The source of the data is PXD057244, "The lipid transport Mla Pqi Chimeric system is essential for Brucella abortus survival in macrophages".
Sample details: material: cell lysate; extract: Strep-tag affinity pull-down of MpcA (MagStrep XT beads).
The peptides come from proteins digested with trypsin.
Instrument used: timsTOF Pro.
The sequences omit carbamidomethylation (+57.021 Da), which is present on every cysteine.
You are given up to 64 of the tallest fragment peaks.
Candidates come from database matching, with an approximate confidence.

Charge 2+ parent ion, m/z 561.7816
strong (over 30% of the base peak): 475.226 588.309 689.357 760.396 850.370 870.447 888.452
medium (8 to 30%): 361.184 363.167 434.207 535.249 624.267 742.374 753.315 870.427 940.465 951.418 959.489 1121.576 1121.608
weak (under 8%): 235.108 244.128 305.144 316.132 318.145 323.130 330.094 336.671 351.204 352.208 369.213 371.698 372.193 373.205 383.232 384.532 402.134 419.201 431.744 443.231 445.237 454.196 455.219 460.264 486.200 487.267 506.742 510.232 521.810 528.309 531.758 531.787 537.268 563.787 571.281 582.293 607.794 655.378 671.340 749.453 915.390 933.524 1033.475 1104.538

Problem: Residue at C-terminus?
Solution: That is arginine (R).

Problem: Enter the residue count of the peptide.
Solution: A total of 10 residues.

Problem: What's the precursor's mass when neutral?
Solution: With 1.00728 as the proton mass, (m/z − 1.00728) × 2 = 1121.549 Da.

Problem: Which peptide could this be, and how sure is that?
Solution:
* YAQATINADR | 99%

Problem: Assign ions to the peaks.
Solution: 760.396 [y7+] | 689.357 [y6+] | 870.447 [y8-H2O+] | 475.226 [y4+] | 588.309 [y5+] | 888.452 [y8+] | 363.167 [b3+] | 959.489 [y9+] | 361.184 [y3+] | 535.249 [b5+] | 434.207 [b4+] | 742.374 [y7-H2O+] | 671.340 [y6-H2O+] | 235.108 [b2+] | 371.698 [y7-H2O++] | 372.193 [y7-NH3++] | 571.281 [y5-NH3+] | 336.671 [y6-NH3++]
Further peaks fit a co-eluting peptide: AVTPENYDGR, charge 2, m/z 561.26; its peaks: 369.213 [b4+] | 510.232 [y4+] | 753.315 [y6+] | 850.370 [y7+] | 951.418 [y8+]